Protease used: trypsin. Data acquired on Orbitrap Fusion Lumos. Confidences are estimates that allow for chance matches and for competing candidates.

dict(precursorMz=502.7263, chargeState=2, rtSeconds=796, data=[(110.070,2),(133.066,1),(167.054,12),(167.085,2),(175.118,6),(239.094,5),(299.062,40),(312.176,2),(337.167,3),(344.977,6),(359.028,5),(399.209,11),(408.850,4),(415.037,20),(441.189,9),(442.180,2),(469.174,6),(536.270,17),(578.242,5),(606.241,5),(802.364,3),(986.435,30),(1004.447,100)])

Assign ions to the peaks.
* 175.118 = y1 +R
* 312.176 = y2 +H
* 399.209 = y3 +S
* 536.270 = y4 +H
* 337.167 = y5^2 +H
* 469.174 = b4
* 606.241 = b5 +H
* 441.189 = a4
* 578.242 = a5
* 1004.447 = prec
* 110.070 = imm(H)

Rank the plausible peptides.
[-17.0265]-QYGHHSHR (0.99)

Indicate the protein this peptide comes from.
LP18708p (nocte, Q9W2U7), residues 341 to 348.

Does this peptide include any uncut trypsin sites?
No, none.